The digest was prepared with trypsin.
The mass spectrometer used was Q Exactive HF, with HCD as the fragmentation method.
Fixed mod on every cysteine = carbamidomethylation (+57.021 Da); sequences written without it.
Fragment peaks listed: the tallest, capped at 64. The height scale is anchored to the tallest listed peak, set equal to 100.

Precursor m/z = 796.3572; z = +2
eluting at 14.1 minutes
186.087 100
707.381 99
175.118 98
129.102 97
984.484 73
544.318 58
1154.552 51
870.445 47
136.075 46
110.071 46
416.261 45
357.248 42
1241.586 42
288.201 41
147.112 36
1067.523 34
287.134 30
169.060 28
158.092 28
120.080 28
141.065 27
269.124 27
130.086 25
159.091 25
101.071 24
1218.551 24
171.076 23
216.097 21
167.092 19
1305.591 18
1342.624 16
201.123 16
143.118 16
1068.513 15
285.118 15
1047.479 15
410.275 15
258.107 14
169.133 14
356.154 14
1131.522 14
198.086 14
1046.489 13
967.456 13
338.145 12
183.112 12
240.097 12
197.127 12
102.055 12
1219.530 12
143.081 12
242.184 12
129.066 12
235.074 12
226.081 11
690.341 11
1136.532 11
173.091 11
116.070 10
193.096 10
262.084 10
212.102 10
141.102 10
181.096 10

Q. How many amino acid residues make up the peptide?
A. Peptide length = 13 residues.

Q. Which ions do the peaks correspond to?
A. y1+ (175.118) | y2+ (288.201) | y3+ (416.261) | y4+ (544.318) | y5+ (707.381) | y6+ (870.445) | y7+ (984.484) | y8+ (1131.522) | y9+ (1218.551) | y10+ (1305.591) | b2+ (186.087) | b3+ (287.134) | y7-NH3+ (967.456) | y8-CH4SO+ (1067.523) | y9-CH4SO+ (1154.552) | y10-CH4SO+ (1241.586) | b2-NH3+ (169.060) | b3-H2O+ (269.124) | b4-H2O+ (356.154) | a2+ (158.092) | internal NT-H2O (198.086) | internal NT (216.097) | internal SM(+15.99) (235.074) | internal M(+15.99)N (262.084) | Imm-Q (101.071) | Imm-Y (136.075)

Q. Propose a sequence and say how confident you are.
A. {"ANTSSM(+15.99)NYYQQLR": "99%"}

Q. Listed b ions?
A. b2 and b3.

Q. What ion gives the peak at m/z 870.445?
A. You are looking at y6+ at m/z 870.445, which corresponds to the last 6 residues (YYQQLR), charge 1+.

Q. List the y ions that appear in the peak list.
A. y1, y2, y3, y4, y5, y6, y7, y8, y9 and y10.

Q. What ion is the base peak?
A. What appears at m/z 186.087 is b2+, namely the first 2 residues (AN), charge 1+.